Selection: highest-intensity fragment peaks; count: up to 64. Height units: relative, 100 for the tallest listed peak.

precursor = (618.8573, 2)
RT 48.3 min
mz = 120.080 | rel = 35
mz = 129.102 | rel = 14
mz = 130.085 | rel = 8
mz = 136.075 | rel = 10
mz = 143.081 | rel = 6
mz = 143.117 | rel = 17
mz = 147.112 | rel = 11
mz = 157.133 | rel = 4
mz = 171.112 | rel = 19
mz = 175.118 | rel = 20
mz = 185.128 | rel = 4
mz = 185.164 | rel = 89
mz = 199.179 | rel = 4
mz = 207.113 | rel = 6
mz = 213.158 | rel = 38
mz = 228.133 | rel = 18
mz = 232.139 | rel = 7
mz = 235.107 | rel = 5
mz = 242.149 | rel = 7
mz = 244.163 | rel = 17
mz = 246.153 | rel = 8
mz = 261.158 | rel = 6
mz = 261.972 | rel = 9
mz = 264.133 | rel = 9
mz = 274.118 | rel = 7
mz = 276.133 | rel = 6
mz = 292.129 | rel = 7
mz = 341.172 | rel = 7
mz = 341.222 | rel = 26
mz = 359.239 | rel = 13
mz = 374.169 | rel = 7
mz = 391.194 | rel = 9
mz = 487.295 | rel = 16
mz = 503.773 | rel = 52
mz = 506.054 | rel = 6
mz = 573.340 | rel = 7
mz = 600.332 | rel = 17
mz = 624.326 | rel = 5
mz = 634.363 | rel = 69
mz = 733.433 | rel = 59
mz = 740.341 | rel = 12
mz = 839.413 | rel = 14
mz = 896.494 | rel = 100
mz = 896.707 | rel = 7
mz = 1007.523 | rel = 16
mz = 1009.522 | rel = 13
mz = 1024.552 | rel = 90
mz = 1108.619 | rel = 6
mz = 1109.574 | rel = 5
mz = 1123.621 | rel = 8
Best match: IVQYVFQLAR, probability 99%
PTMs: none
Elemental formula: C59H93N15O14
Matched intensity: 67%
Cleavages seen: 9 of 9
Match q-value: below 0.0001
Organism: Caenorhabditis elegans
Measured neutral mass: 1235.700 Da
Stretches of unproven order: none
Peaks accounted for: [(120.080, "imm(F)"), (136.075, "imm(Y)"), (157.133, "int(LA-CO)"), (175.118, "y1"), (185.128, "int(LA)"), (185.164, "a2"), (213.158, "b2"), (228.133, "int(VQ)"), (242.149, "int(QL)"), (246.153, "y2"), (264.133, "int(QY-CO)"), (276.133, "int(FQ)"), (292.129, "int(QY)"), (359.239, "y3"), (391.194, "int(VQY)"), (487.295, "y4"), (634.363, "y5"), (733.433, "y6"), (896.494, "y7"), (1007.523, "y8-NH3"), (1024.552, "y8"), (1123.621, "y9")]

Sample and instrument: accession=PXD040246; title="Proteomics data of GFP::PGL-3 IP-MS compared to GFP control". Sample source (organism): Caenorhabditis elegans. The sample: material: embryos; treatment: heat stress (26 °C); extract: GFP-Trap immunoprecipitation. The protease here was trypsin. For these measurements the instrument was Orbitrap Exploris 480 and fragmentation was done by HCD.